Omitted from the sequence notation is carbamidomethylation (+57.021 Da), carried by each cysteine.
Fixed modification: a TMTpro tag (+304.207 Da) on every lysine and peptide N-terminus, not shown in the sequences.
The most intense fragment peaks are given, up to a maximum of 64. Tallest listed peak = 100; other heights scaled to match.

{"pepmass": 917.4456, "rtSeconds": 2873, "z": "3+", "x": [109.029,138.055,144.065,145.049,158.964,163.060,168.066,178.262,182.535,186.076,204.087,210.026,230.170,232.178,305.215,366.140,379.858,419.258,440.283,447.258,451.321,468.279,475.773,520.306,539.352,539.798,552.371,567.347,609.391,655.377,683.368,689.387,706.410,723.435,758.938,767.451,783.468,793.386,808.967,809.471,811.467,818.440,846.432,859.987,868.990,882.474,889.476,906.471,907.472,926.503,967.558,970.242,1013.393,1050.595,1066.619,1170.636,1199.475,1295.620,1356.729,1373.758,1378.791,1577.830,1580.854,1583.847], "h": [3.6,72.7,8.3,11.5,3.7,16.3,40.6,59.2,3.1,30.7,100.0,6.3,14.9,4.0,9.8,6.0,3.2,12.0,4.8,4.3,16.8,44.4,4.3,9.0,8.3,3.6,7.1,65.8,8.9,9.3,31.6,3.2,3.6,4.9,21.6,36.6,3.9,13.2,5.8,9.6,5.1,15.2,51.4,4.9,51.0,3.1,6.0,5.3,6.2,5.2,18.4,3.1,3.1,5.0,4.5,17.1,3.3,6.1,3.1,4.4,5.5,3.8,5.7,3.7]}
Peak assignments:
- y1, 451.321
- y2, 552.371
- y3, 609.391
- y4, 723.435
- y6, 967.558
- y7, 1066.619
- b1, 468.279
- b2, 567.347
- b4, 811.467
- y4-NH3, 706.410
- y6-NH3++, 475.773
- a1, 440.283
- a2, 539.352
- HexNAc fragment oxonium, 138.055
- HexNAc fragment oxonium, 144.065
- HexNAc-2H2O oxonium, 168.066
- HexNAc-H2O oxonium, 186.076
- HexNAc oxonium, 204.087
- HexHexNAc oxonium, 366.140
- Y0++, 767.451
- Y1++, 868.990
- cleaved tag, 305.215
Candidate peptides:
* YVPFN[Glycan:HexNAc2Hex5]GTK	high, 90%
Calculated mass: 2749.3077 Da | Precursor error: +2.7 ppm | Explained intensity: 57% | Protein's organism: Mus musculus | Observed mass: 2749.315 Da

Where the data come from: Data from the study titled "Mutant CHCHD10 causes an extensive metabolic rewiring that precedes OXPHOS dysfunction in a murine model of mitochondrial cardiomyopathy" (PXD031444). The sample under study is from Mus musculus. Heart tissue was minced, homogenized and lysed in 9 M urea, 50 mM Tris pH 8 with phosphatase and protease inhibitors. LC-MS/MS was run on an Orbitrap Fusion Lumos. Sample conditions: material: heart. Enzymatic digestion was performed using trypsin. The instrument was Orbitrap Fusion Lumos, and the fragmentation method was HCD.